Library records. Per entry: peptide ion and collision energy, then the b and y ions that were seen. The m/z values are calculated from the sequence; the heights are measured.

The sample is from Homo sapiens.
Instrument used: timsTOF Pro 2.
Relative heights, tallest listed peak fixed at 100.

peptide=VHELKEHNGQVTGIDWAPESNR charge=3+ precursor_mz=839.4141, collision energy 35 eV
1344.6543,32 <y12>;
1245.5858,8 <y11>;
1172.5807,48 <b10>;
1144.5382,45 <y10>;
1140.5538,26 <y20²⁺>;
1087.5167,15 <y9>;
1076.0325,16 <y19²⁺>;
974.4326,34 <y8>;
957.9765,36 <b17²⁺>;
922.4579,17 <b16²⁺>;
873.4577,18 <b7>;
859.4057,9 <y7>;
829.4183,28 <b15²⁺>;
771.9048,67 <b14²⁺>;
715.3628,30 <b13²⁺>;
686.8521,58 <b12²⁺>;
673.3264,49 <y6>;
636.3282,60 <b11²⁺>;
602.2892,100 <y5>;
586.7940,70 <b10²⁺>;
522.7647,50 <b9²⁺>;
366.1772,26 <b3>

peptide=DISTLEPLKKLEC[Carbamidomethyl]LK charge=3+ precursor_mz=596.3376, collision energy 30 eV
1370.8076,6 <y11>;
1367.7781,6 <b12>;
1257.7235,37 <y10>;
1128.6809,47 <y9>;
1031.6282,14 <y8>;
918.5441,31 <y7>;
869.4615,17 <b8>;
790.4492,14 <y6>;
779.9473,100 <y13²⁺>;
756.3774,30 <b7>;
736.4313,30 <y12²⁺>;
685.9074,31 <y11²⁺>;
662.3542,15 <y5>;
629.3654,13 <y10²⁺>;
564.8441,85 <y9²⁺>;
549.2701,35 <y4>;
516.3177,28 <y8²⁺>;
459.7757,33 <y7²⁺>;
420.2275,33 <y3>;
417.1980,32 <b4>;
395.7282,12 <y6²⁺>;
229.1183,18 <b2>

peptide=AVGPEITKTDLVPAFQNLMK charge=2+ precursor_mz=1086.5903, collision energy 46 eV
1605.8669,34 <y14>;
1392.7733,16 <b14>;
1376.7242,36 <y12>;
1275.6765,76 <y11>;
1224.6835,19 <b12>;
1160.6497,21 <y10>;
1125.6150,78 <b11>;
1012.5309,49 <b10>;
948.4971,100 <y8>;
897.5040,37 <b9>;
780.4073,37 <y6>;
668.3614,15 <b7>;
633.3389,60 <y5>;
567.3137,55 <b6>;
505.2803,16 <y4>;
454.2296,75 <b5>;
325.1870,63 <b4>

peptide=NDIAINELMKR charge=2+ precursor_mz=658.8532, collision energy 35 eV
1202.6561,52 <y10>;
1087.6293,52 <y9>;
974.5452,100 <y8>;
903.5081,46 <y7>;
790.4240,90 <y6>;
676.3810,85 <y5>;
547.3384,67 <y4>;
527.2824,50 <b5>;
434.2544,73 <y3>;
414.1983,44 <b4>;
343.1612,46 <b3>;
230.0771,52 <b2>

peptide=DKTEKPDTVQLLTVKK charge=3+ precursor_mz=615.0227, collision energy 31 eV
1241.7463,31 <y11>;
928.6190,58 <y8>;
829.5505,74 <y7>;
814.3941,75 <b7>;
800.4694,88 <y14²⁺>;
701.4920,35 <y6>;
685.4243,57 <y12²⁺>;
621.3768,100 <y11²⁺>;
588.4079,23 <y5>;
571.7880,54 <b10²⁺>;
507.7588,69 <b9²⁺>;
475.3239,51 <y4>;
474.2195,37 <b4>;
345.1768,77 <b3>;
244.1292,89 <b2>

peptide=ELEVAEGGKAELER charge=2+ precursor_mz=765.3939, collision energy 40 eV
1355.6689,49 <b13>;
1287.6539,40 <y12>;
1158.6113,10 <y11>;
1113.5422,10 <b11>;
1059.5430,76 <y10>;
988.5058,100 <y9>;
984.4996,40 <b10>;
859.4632,65 <y8>;
802.4418,53 <y7>;
745.4203,43 <y6>;
671.3246,30 <b6>;
617.3253,38 <y5>;
546.2882,26 <y4>;
542.2820,25 <b5>;
471.2449,45 <b4>;
417.2456,11 <y3>;
372.1765,81 <b3>;
243.1339,15 <b2>

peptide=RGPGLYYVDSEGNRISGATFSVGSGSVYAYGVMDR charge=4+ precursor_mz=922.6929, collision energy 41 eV
1361.6155,19 <y13>;
1308.1279,46 <b26²⁺>;
1237.5848,19 <b11>;
1164.0743,85 <b22²⁺>;
1114.5402,63 <b21²⁺>;
1073.5084,23 <y9>;
997.4899,83 <b19²⁺>;
974.4400,19 <y8>;
811.3767,27 <y7>;
740.3396,92 <y6>;
644.3515,56 <b6>;
577.2762,65 <y5>;
421.1864,23 <y3>;
370.6734,100 <y6²⁺>

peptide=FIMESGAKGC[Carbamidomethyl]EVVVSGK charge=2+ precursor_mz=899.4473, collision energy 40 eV
1594.7604,10 <b15>;
1537.7349,12 <y15>;
1507.7284,30 <b14>;
1408.6599,10 <b13>;
1309.5916,46 <b12>;
1210.5231,10 <b11>;
1190.6198,23 <y12>;
1062.5612,23 <y10>;
934.4662,36 <y9>;
877.4448,10 <y8>;
736.3334,38 <b7>;
665.2963,24 <b6>;
489.3031,10 <y5>;
390.2347,23 <y4>;
291.1663,50 <y3>;
261.1598,100 <b2>

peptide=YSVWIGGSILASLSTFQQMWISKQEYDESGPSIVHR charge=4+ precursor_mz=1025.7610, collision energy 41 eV
1560.2628,54 <b27²⁺>;
1512.7296,17 <y26²⁺>;
1477.2111,9 <y25²⁺>;
1434.7627,40 <b14>;
1377.1531,10 <y23²⁺>;
1283.1132,61 <y21²⁺>;
1209.5790,11 <y20²⁺>;
1145.5497,39 <y19²⁺>;
1016.0002,9 <y17²⁺>;
963.4935,21 <b9>;
922.9605,48 <y16²⁺>;
866.4185,8 <y15²⁺>;
765.4366,19 <y7>;
706.3559,20 <b6>;
649.3344,39 <b5>;
611.3624,9 <y5>;
548.7727,18 <y10²⁺>;
536.2504,16 <b4>;
524.3303,42 <y4>;
426.7379,100 <y8²⁺>;
411.2463,50 <y3>;
350.1711,8 <b3>